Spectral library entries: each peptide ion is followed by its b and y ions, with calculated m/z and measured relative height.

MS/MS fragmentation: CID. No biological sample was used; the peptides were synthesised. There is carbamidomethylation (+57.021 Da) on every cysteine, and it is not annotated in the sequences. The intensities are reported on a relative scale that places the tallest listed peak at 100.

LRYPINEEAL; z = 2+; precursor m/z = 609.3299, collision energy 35
-----
> MZ=1086.558|INT=8 b9
> MZ=1015.521|INT=17 b8
> MZ=948.467|INT=9 y8
> MZ=886.478|INT=8 b7
> MZ=785.404|INT=7 y7
> MZ=757.436|INT=8 b6
> MZ=643.393|INT=12 b5
> MZ=575.267|INT=4 y5
> MZ=543.783|INT=100 b9 2+
> MZ=530.309|INT=12 b4
> MZ=508.264|INT=18 b8 2+
> MZ=461.224|INT=1 y4
> MZ=443.743|INT=6 b7 2+
> MZ=433.256|INT=7 b3
> MZ=332.182|INT=1 y3
> MZ=270.192|INT=6 b2
> MZ=203.139|INT=4 y2
-----

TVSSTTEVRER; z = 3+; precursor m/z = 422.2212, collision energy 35
-----
> MZ=532.770|INT=100 y9 2+
> MZ=489.254|INT=9 y8 2+
> MZ=445.738|INT=4 y7 2+
> MZ=280.169|INT=7 y4 2+
> MZ=201.123|INT=34 b2
-----

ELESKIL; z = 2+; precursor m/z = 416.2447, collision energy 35
-----
> MZ=700.388|INT=28 b6
> MZ=589.356|INT=44 y5
> MZ=587.304|INT=8 b5
> MZ=460.313|INT=100 y4
> MZ=459.209|INT=17 b4
> MZ=373.281|INT=72 y3
> MZ=372.177|INT=14 b3
> MZ=351.723|INT=6 y6 2+
> MZ=350.697|INT=22 b6 2+
> MZ=295.181|INT=22 y5 2+
> MZ=294.155|INT=3 b5 2+
> MZ=245.186|INT=31 y2
> MZ=243.134|INT=14 b2
> MZ=230.660|INT=22 y4 2+
> MZ=132.102|INT=61 y1
-----

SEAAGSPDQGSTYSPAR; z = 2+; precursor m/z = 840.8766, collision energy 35
-----
> MZ=1506.634|INT=2 b16
> MZ=1393.634|INT=2 y14
> MZ=1338.544|INT=8 b14
> MZ=1322.597|INT=23 y13
> MZ=1265.576|INT=13 y12
> MZ=1251.512|INT=9 b13
> MZ=1178.544|INT=100 y11
> MZ=1088.449|INT=2 b12
> MZ=1081.491|INT=3 y10
> MZ=987.401|INT=4 b11
> MZ=966.464|INT=11 y9
> MZ=900.369|INT=2 b10
> MZ=797.361|INT=1 y16 2+
> MZ=781.384|INT=6 y7
> MZ=732.839|INT=29 y15 2+
> MZ=715.289|INT=4 b8
> MZ=697.321|INT=24 y14 2+
> MZ=694.352|INT=10 y6
> MZ=661.802|INT=6 y13 2+
> MZ=633.291|INT=5 y12 2+
> MZ=593.304|INT=6 y5
> MZ=589.775|INT=8 y11 2+
> MZ=503.210|INT=11 b6
> MZ=430.241|INT=24 y4
> MZ=416.178|INT=2 b5
> MZ=359.156|INT=3 b4
> MZ=343.209|INT=13 y3
> MZ=288.119|INT=4 b3
-----

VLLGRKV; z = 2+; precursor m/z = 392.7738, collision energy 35
-----
> MZ=685.472|INT=6 y6
> MZ=667.461|INT=3 b6
> MZ=572.388|INT=100 y5
> MZ=539.366|INT=2 b5
> MZ=459.304|INT=28 y4
> MZ=383.265|INT=17 b4
> MZ=343.240|INT=64 y6 2+
> MZ=334.234|INT=7 b6 2+
> MZ=326.244|INT=4 b3
> MZ=286.698|INT=41 y5 2+
> MZ=213.160|INT=39 b2
-----

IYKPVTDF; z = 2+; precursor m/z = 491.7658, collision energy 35
-----
> MZ=869.440|INT=22 y7
> MZ=817.445|INT=45 b7
> MZ=706.377|INT=100 y6
> MZ=702.419|INT=13 b6
> MZ=601.371|INT=12 b5
> MZ=578.282|INT=34 y5
> MZ=481.229|INT=1 y4
> MZ=435.224|INT=1 y7 2+
> MZ=409.226|INT=34 b7 2+
> MZ=405.250|INT=7 b3
> MZ=382.161|INT=7 y3
> MZ=281.113|INT=10 y2
> MZ=277.155|INT=32 b2
> MZ=166.086|INT=23 y1
-----

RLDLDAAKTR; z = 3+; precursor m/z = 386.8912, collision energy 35
-----
> MZ=755.405|INT=6 b7
> MZ=684.367|INT=11 b6
> MZ=661.363|INT=3 y6
> MZ=613.330|INT=53 b5
> MZ=546.336|INT=11 y5
> MZ=501.783|INT=8 y9 2+
> MZ=498.303|INT=11 b4
> MZ=492.777|INT=1 b9 2+
> MZ=475.299|INT=20 y4
> MZ=404.262|INT=34 y3
> MZ=378.206|INT=9 b7 2+
> MZ=342.687|INT=2 b6 2+
> MZ=331.185|INT=8 y6 2+
> MZ=307.169|INT=6 b5 2+
> MZ=276.167|INT=25 y2
> MZ=273.672|INT=100 y5 2+
> MZ=270.192|INT=3 b2
> MZ=238.153|INT=13 y4 2+
> MZ=202.634|INT=6 y3 2+
> MZ=175.119|INT=4 y1
-----

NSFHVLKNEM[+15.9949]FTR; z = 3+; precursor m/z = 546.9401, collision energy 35
-----
> MZ=1054.535|INT=5 y8
> MZ=826.457|INT=5 b7
> MZ=813.356|INT=17 y6
> MZ=762.885|INT=17 y12 2+
> MZ=732.851|INT=5 b12 2+
> MZ=719.369|INT=74 y11 2+
> MZ=699.313|INT=14 y5
> MZ=698.362|INT=21 b6
> MZ=682.327|INT=5 b11 2+
> MZ=645.835|INT=100 y10 2+
> MZ=608.793|INT=5 b10 2+
> MZ=585.278|INT=21 b5
> MZ=577.305|INT=67 y9 2+
> MZ=570.270|INT=19 y4
> MZ=535.275|INT=86 b9 2+
> MZ=527.771|INT=83 y8 2+
> MZ=486.210|INT=17 b4
> MZ=471.229|INT=26 y7 2+
> MZ=470.754|INT=19 b8 2+
> MZ=423.235|INT=14 y3
> MZ=413.732|INT=5 b7 2+
> MZ=407.182|INT=7 y6 2+
> MZ=350.160|INT=7 y5 2+
> MZ=349.151|INT=10 b3
> MZ=285.639|INT=5 y4 2+
> MZ=276.167|INT=5 y2
> MZ=202.082|INT=5 b2
> MZ=175.119|INT=10 y1
-----

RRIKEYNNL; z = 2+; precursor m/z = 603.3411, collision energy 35
-----
> MZ=893.473|INT=4 y7
> MZ=780.389|INT=4 y6
> MZ=683.431|INT=5 b5
> MZ=554.389|INT=13 b4
> MZ=537.794|INT=100 b8 2+
> MZ=525.291|INT=4 y8 2+
> MZ=523.251|INT=5 y4
> MZ=480.772|INT=22 b7 2+
> MZ=426.294|INT=2 b3
> MZ=423.751|INT=5 b6 2+
> MZ=342.219|INT=5 b5 2+
> MZ=277.698|INT=7 b4 2+
> MZ=246.145|INT=2 y2
-----

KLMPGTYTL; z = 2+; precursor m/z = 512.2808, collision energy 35
-----
> MZ=892.460|INT=11 b8
> MZ=791.412|INT=7 b7
> MZ=782.375|INT=5 y7
> MZ=651.335|INT=100 y6
> MZ=628.349|INT=7 b6
> MZ=497.261|INT=1 y4
> MZ=446.733|INT=9 b8 2+
> MZ=396.213|INT=6 y3
> MZ=373.227|INT=79 b3
> MZ=242.186|INT=2 b2
> MZ=233.150|INT=5 y2
-----

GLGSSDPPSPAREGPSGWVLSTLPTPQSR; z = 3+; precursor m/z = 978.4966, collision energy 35
-----
> MZ=1384.758|INT=2 y12
> MZ=1380.185|INT=1 b28 2+
> MZ=1336.669|INT=1 b27 2+
> MZ=1310.162|INT=2 y25 2+
> MZ=1308.618|INT=2 b14
> MZ=1266.646|INT=4 y24 2+
> MZ=1251.596|INT=2 b13
> MZ=1224.114|INT=2 b25 2+
> MZ=1209.132|INT=98 y23 2+
> MZ=1198.679|INT=7 y11
> MZ=1173.590|INT=1 b24 2+
> MZ=1160.606|INT=6 y22 2+
> MZ=1125.063|INT=73 b23 2+
> MZ=1122.554|INT=2 b12
> MZ=1112.079|INT=3 y21 2+
> MZ=1099.611|INT=24 y10
> MZ=1068.521|INT=24 b22 2+
> MZ=1020.037|INT=2 y19 2+
> MZ=1017.998|INT=13 b21 2+
> MZ=986.527|INT=15 y9
> MZ=966.453|INT=9 b11
> MZ=917.940|INT=34 b19 2+
> MZ=906.468|INT=2 y17 2+
> MZ=899.495|INT=15 y8
> MZ=895.416|INT=2 b10
> MZ=868.405|INT=13 b18 2+
> MZ=841.947|INT=2 y16 2+
> MZ=813.436|INT=3 y15 2+
> MZ=798.447|INT=20 y7
> MZ=775.366|INT=2 b17 2+
> MZ=746.855|INT=1 b16 2+
> MZ=685.363|INT=100 y6
> MZ=588.310|INT=2 y5
> MZ=517.225|INT=8 b6
> MZ=487.262|INT=5 y4
-----

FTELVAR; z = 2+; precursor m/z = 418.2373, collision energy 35
-----
> MZ=688.399|INT=11 y6
> MZ=661.356|INT=2 b6
> MZ=590.318|INT=5 b5
> MZ=587.351|INT=100 y5
> MZ=491.250|INT=9 b4
> MZ=458.309|INT=24 y4
> MZ=378.166|INT=9 b3
> MZ=345.224|INT=21 y3
> MZ=344.703|INT=2 y6 2+
> MZ=249.123|INT=34 b2
> MZ=246.156|INT=13 y2
> MZ=175.119|INT=3 y1
-----

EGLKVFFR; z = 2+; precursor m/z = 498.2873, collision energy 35
-----
> MZ=866.525|INT=1 y7
> MZ=821.456|INT=4 b7
> MZ=809.503|INT=2 y6
> MZ=696.419|INT=25 y5
> MZ=674.387|INT=2 b6
> MZ=568.324|INT=76 y4
> MZ=527.319|INT=8 b5
> MZ=469.256|INT=77 y3
> MZ=433.766|INT=100 y7 2+
> MZ=428.250|INT=4 b4
> MZ=411.231|INT=2 b7 2+
> MZ=405.255|INT=10 y6 2+
> MZ=348.713|INT=18 y5 2+
> MZ=322.187|INT=11 y2
> MZ=300.155|INT=3 b3
> MZ=187.071|INT=5 b2
> MZ=175.119|INT=6 y1
-----